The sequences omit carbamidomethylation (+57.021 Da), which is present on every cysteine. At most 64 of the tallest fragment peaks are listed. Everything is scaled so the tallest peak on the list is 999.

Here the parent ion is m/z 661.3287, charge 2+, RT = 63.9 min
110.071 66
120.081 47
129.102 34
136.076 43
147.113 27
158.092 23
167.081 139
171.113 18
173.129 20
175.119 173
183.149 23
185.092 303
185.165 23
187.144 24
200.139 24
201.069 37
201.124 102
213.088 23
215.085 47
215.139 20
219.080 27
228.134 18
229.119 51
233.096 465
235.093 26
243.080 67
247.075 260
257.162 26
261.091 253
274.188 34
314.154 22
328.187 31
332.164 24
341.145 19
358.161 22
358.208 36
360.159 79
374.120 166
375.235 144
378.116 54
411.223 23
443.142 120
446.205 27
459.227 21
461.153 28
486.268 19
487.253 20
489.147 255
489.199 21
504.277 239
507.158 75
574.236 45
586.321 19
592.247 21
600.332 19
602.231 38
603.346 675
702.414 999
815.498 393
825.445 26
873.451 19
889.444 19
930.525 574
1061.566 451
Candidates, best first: {"EMMDIVVETVR": 0.99}
PTMs: none | Calculated mass: 1320.6418 Da | Mass error: +0.8 ppm | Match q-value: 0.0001 | Residues whose order the peaks leave open: E1-M2
Matched peaks:
y6 702.414
y5 603.346
y8 930.525
a2 233.096
y9 1061.566
y7 815.498
internal MD 247.075
b4-H2O 489.147
b2 261.091
y4 504.277
y1 175.119
b3-H2O 374.120
y3 375.235
internal TV 201.124
internal MDI 360.159
b4 507.158
b2-H2O 243.080
internal MMD 378.116
internal DI 229.119
b5-H2O 602.231
y3-NH3 358.208
y2 274.188
internal DIV 328.187
internal MD-CO 219.080
y2-NH3 257.162
y1-NH3 158.092
internal MDIV 459.227
y4-NH3 487.253
internal TV-CO 173.129
y4-H2O 486.268
y5-NH3 586.321

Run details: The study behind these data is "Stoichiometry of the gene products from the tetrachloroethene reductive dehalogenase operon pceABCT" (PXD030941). Organism: Dehalobacter restrictus. Enzymatic digestion was performed using trypsin. Mass spectrometer Orbitrap Exploris 480, fragmentation HCD.